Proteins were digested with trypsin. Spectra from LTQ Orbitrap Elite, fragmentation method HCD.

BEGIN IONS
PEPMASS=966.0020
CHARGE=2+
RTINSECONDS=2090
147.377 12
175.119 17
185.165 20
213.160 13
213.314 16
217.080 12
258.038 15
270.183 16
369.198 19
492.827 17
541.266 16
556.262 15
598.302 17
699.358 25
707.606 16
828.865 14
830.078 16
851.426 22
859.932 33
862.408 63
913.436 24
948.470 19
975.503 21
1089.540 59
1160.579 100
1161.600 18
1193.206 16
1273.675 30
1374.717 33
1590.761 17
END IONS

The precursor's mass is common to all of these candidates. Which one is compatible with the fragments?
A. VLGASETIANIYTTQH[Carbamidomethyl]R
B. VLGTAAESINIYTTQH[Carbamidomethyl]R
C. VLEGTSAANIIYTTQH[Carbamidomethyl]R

VLGASETIANIYTTQH[Carbamidomethyl]R, labeled A. Match counts for b and y ions: 14 for A, 10 for B and 9 for C.

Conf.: 0.90
Ions assigned:
y1 175.119
a2 185.165
b2 213.160
b3 270.183
y2 369.198
y4 598.302
y5 699.358
y15-17^2+ 851.426
y15^2+ 859.932
y6 862.408
y7 975.503
y8 1089.540
y9 1160.579
y10 1273.675
y11 1374.717
y13 1590.761